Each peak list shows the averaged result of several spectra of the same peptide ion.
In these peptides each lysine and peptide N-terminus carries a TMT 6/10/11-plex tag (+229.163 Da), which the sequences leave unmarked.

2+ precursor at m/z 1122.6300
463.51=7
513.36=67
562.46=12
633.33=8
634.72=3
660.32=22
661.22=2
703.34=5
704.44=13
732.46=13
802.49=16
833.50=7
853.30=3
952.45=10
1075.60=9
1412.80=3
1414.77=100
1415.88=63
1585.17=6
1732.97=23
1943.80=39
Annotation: 463.51 (y2); 562.46 (y3); 633.33 (y4); 704.44 (y5); 833.50 (y6); 1075.60 (y8); 1414.77 (y11); 1585.17 (y13); 1943.80 (y16); 513.36 (b3); 660.32 (b4); 703.34 (a5); 802.49 (a6); 661.22 (b4 13C); 1415.88 (y11 13C)
Likeliest peptide: APDFAVPLEELEAAVSK
Posterior probability: 0.99
Not ruled out: n/a
Molecular formula: C97[13C]8H168N20[15N]2O31
Theoretical neutral mass: 2243.2455 Da
Matched intensity: 87%
Cleavages seen: 10 of 16
Residues the ladder does not order: P2-D3, A5-V6, P7-E9, E10-L11, S16-K17

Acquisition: Sample from Zea mays. The spectra were recorded with CID fragmentation. Low-resolution MS/MS; allow 0.5 m/z on fragment masses.